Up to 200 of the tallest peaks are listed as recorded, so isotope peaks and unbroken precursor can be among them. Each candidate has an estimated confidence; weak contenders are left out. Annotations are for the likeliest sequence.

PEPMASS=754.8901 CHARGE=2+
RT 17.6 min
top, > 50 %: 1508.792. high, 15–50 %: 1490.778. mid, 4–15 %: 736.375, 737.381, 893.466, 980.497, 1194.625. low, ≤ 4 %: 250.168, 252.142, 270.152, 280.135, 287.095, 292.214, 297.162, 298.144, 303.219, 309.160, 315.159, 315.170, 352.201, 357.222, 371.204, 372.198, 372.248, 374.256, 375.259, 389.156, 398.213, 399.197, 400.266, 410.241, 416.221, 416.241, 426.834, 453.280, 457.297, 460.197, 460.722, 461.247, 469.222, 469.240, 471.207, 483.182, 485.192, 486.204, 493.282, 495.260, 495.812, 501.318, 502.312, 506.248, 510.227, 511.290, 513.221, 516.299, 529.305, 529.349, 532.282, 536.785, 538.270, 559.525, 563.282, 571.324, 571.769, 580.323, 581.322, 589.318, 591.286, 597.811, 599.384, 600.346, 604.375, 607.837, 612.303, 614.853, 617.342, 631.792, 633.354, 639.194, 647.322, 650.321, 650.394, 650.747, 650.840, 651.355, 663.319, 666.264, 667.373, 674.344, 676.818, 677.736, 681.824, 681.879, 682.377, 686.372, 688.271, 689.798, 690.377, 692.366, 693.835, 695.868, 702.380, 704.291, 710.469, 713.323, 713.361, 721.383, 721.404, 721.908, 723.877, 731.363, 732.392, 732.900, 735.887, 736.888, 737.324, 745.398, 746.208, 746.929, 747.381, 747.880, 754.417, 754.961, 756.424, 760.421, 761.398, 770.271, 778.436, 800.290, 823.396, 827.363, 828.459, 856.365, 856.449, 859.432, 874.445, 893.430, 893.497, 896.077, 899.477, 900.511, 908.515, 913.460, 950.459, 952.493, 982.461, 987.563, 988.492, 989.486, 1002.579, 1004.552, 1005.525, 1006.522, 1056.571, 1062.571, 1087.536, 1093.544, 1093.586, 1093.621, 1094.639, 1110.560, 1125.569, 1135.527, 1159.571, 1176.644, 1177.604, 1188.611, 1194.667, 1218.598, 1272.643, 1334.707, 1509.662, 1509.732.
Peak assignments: 303.22 = y2 +KR, 374.26 = y3 +A, 778.44 = y6 +QFE, 893.47 = y7 +D, 980.50 = y8 +S, 1093.59 = y9 +L, 1194.63 = y10 +T, 597.81 = y10++, 690.38 = y11++ +K[Carbamidomethyl], 315.17 = b2 +EK[Carbamidomethyl], 416.22 = b3 +T, 529.31 = b4 +L, 731.36 = b6 +SD, 859.43 = b7 +Q, 1135.53 = b9 +FE, 633.35 = y5-NH3, 760.42 = y6-H2O, 761.40 = y6-NH3, 1177.60 = y10-NH3, 297.16 = b2-H2O, 298.14 = b2-NH3, 398.21 = b3-H2O, 399.20 = b3-NH3, 511.29 = b4-H2O, 713.36 = b6-H2O, 988.49 = b8-H2O, 989.49 = b8-NH3, 1508.79 = precursor
Sequence: EK[Carbamidomethyl]TLSDQFEAKR [40%]

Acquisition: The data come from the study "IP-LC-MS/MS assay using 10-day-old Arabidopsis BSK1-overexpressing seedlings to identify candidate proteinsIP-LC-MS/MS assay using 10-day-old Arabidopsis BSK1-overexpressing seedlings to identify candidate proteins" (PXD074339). Taxonomy: Arabidopsis thaliana. Sample details: material: seedlings; time: 10 days; extract: anti-GFP immunoprecipitation. Proteins were proteolysed with trypsin. These are CID spectra acquired on timsTOF Pro.